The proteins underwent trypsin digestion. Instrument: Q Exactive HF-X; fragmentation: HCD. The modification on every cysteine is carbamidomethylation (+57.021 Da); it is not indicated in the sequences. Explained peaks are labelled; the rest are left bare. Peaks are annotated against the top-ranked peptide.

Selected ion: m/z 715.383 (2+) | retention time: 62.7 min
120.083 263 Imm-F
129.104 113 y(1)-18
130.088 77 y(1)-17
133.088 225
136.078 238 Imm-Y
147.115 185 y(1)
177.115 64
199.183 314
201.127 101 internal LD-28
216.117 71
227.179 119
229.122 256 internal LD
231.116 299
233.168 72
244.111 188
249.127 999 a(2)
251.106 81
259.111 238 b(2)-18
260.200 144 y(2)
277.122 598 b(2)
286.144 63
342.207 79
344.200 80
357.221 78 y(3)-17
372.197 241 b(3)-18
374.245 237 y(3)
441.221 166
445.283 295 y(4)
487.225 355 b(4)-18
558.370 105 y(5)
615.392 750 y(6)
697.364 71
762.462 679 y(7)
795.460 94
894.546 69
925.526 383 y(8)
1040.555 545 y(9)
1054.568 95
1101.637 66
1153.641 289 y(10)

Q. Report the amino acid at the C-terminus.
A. Lysine (K).

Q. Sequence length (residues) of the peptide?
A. 12 amino acid residues.

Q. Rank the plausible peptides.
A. EFLDYFGLANLK, probability 99%

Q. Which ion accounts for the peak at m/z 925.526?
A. m/z 925.526 represents y(8), namely the last 8 residues (YFGLANLK), charge 1+.